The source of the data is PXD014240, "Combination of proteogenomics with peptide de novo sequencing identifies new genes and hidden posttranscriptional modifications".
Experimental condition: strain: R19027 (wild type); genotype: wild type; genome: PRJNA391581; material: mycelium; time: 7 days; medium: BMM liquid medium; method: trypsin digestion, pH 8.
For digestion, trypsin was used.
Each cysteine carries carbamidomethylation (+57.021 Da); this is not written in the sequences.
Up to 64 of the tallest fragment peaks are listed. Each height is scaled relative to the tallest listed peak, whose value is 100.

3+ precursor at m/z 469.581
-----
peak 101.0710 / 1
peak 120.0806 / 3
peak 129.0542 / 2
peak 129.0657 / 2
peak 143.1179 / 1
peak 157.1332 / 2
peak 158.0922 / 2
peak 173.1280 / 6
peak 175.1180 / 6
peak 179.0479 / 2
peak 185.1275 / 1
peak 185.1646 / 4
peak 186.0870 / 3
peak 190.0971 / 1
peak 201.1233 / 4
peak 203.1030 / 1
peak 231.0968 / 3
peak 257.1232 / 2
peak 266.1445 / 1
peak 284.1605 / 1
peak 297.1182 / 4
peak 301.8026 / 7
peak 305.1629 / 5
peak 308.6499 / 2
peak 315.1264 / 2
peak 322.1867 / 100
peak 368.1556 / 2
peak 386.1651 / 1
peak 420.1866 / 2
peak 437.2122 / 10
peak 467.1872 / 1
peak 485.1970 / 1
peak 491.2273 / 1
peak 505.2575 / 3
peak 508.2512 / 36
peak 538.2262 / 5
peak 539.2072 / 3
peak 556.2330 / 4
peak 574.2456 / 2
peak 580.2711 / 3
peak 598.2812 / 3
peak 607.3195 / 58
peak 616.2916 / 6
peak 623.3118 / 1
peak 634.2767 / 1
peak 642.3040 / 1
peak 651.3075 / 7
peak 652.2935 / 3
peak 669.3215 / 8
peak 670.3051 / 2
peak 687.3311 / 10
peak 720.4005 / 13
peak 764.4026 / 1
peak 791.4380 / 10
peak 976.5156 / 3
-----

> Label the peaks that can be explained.
immonium Q 101.0710; immonium F 120.0806; int(AL-CO) 157.1332; y1-NH3 158.0922; a2 173.1280; y1 175.1180; int(AL) 185.1275; int(GQ) 186.0870; b2 201.1233; int(TE-CO) 203.1030; int(TE) 231.0968; int(GQA) 257.1232; b3-H2O 284.1605; int(EGQ-H2O) 297.1182; y2-NH3 305.1629; int(EGQ) 315.1264; y2 322.1867; int(EGQA) 386.1651; y3-NH3 420.1866; y3 437.2122; y4-NH3 491.2273; y4 508.2512; b6-H2O 598.2812; y5 607.3195; b6 616.2916; b7-H2O 669.3215; b7-NH3 670.3051; b7 687.3311; y6 720.4005; y7 791.4380; y9 976.5156

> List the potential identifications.
LSTEGQALVADFR 0.99